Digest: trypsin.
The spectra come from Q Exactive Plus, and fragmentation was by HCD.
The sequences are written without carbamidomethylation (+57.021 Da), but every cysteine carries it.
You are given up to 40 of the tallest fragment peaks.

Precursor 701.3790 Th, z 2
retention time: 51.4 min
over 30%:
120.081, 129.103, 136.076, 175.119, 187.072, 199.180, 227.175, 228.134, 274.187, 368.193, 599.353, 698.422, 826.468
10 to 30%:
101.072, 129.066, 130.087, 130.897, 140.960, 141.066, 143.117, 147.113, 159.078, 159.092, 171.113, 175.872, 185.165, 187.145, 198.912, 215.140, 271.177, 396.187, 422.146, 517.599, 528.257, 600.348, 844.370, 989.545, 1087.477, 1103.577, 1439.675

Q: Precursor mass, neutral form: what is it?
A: With 1.00728 as the proton mass, (m/z − 1.00728) × 2 = 1400.743 Da.

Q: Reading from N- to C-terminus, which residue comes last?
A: It is arginine (R).

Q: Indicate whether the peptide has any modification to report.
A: No reportable modification.

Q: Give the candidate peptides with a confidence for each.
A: IGGANYQVPVEVR - 99%

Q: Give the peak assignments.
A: y1 = 175.119, y2 = 274.187, y5 = 599.353, y6 = 698.422, y7 = 826.468, y8 = 989.545, y9 = 1103.577, b2 = 171.113, b3 = 228.134, b5-NH3 = 396.187, a2 = 143.117, internal GA = 129.066, Q immonium = 101.072, Y immonium = 136.076, y5 13C = 600.348

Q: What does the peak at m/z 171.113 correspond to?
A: The ion b2 gives the peak at m/z 171.113; it corresponds to the first 2 residues (IG), charge 1+.

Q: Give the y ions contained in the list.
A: y1, y2, y5, y6, y7, y8 and y9.

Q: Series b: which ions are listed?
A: b2 and b3.

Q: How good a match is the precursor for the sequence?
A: The m/z calculates to 701.3779, so the error is +1.6 ppm.